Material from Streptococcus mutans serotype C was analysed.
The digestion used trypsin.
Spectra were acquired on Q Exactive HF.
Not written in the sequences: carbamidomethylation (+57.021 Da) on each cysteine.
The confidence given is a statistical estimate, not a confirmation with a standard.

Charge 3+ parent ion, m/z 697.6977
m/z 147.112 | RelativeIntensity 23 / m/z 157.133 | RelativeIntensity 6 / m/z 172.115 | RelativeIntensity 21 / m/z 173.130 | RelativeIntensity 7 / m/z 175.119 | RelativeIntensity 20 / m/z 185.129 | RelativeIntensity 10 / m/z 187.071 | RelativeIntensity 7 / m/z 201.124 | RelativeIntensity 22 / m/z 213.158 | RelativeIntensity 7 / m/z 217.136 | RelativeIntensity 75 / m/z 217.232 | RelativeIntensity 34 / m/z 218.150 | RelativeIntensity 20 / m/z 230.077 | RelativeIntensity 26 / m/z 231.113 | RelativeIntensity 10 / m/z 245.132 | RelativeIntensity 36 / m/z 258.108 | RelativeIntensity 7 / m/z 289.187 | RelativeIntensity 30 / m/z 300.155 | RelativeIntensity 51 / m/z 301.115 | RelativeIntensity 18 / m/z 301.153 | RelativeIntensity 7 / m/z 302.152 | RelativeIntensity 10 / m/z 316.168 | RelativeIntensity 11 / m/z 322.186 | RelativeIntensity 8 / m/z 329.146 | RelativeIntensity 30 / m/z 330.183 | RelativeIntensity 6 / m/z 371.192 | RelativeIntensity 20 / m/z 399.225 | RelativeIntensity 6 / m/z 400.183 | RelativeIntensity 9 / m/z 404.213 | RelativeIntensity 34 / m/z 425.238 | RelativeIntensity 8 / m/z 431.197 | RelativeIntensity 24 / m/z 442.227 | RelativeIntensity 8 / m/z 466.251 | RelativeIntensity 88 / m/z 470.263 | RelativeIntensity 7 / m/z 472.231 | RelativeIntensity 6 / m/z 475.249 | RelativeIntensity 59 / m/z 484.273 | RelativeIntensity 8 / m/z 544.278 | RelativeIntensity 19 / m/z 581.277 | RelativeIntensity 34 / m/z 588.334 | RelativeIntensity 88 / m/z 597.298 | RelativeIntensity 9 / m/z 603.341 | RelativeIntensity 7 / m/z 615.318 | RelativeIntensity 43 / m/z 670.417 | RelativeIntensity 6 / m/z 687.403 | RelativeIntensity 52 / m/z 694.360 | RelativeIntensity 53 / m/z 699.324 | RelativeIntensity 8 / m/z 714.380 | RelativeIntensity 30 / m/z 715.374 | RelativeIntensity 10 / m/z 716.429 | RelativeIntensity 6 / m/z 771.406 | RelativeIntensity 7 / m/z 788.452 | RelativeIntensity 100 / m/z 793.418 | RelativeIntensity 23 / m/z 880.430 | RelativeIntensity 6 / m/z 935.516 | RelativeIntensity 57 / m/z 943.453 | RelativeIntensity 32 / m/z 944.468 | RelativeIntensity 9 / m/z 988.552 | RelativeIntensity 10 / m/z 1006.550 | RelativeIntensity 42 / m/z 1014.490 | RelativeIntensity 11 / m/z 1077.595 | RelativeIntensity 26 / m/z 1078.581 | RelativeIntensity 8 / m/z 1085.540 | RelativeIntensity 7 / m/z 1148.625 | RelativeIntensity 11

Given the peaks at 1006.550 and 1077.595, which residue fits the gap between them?
The step is 71.045; alanine (A) has residue mass 71.037 and matches it.

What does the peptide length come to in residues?
Peptide length = 21 residues.

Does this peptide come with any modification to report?
No, none.

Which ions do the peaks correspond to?
147.112 = y1, 218.150 = y2, 289.187 = y3, 404.213 = y4, 475.249 = y5, 588.334 = y6, 687.403 = y7, 788.452 = y8, 935.516 = y9, 1006.550 = y10, 1077.595 = y11, 1148.625 = y12, 245.132 = b2, 316.168 = b3, 431.197 = b4, 544.278 = b5, 615.318 = b6, 714.380 = b7, 943.453 = b9, 1014.490 = b10, 1085.540 = b11, 201.124 = y2-17, 988.552 = y10-18, 597.298 = b6-18, 217.136 = a2, 157.133 = int(LA-28), 185.129 = int(LA), 187.071 = int(AD), 213.158 = int(VL), 230.077 = int(ND), 258.108 = int(DAA), 300.155 = int(LAD), 301.115 = int(NDA), 329.146 = int(VND), 371.192 = int(ADLA), 399.225 = int(DLAV), 400.183 = int(AVND)

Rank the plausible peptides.
MLADLAVNDAAAFTVLADAAK 99%